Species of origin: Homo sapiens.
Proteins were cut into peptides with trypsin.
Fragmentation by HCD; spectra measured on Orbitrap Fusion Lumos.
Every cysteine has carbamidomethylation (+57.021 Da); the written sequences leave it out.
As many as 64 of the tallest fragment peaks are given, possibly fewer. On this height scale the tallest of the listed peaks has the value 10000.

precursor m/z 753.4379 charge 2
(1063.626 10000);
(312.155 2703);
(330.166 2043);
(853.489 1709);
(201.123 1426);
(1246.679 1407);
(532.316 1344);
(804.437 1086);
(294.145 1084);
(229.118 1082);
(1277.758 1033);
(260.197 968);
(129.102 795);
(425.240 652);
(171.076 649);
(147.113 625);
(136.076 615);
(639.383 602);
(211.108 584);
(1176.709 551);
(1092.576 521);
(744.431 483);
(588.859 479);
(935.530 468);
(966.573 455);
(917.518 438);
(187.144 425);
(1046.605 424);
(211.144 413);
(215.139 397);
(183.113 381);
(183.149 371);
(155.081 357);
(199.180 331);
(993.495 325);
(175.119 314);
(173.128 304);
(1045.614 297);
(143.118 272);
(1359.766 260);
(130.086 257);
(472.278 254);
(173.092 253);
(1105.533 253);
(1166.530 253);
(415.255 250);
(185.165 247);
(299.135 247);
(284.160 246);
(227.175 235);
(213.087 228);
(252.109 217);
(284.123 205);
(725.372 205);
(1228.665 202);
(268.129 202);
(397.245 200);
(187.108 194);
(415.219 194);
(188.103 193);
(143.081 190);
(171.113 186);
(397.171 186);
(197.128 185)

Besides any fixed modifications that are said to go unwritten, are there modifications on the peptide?
No modification to report.

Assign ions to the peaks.
y1-H2O at 129.102, y1-NH3 at 130.086, y1 at 147.113, int LP-CO at 183.149, int TL-CO at 187.144, int TL-H2O at 197.128, a2 at 201.123, b2-H2O at 211.108, int LP at 211.144, int TL at 215.139, b2 at 229.118, y2 at 260.197, b3-H2O at 312.155, b3 at 330.166, b4-H2O at 425.240, y9++ at 532.316, y10++ at 588.859, y11++ at 639.383, p-H2O++ at 744.431, y7 at 853.489, y8 at 966.573, y9-H2O at 1045.614, y9-NH3 at 1046.605, y9 at 1063.626, y10 at 1176.709, b11-H2O at 1228.665, b11 at 1246.679, y11 at 1277.758, b12 at 1359.766

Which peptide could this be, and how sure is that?
EVTLPLPRPQDLK [0.99]

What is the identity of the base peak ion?
At m/z 1063.626: y9, corresponding to the last 9 residues (PLPRPQDLK), charge 1+.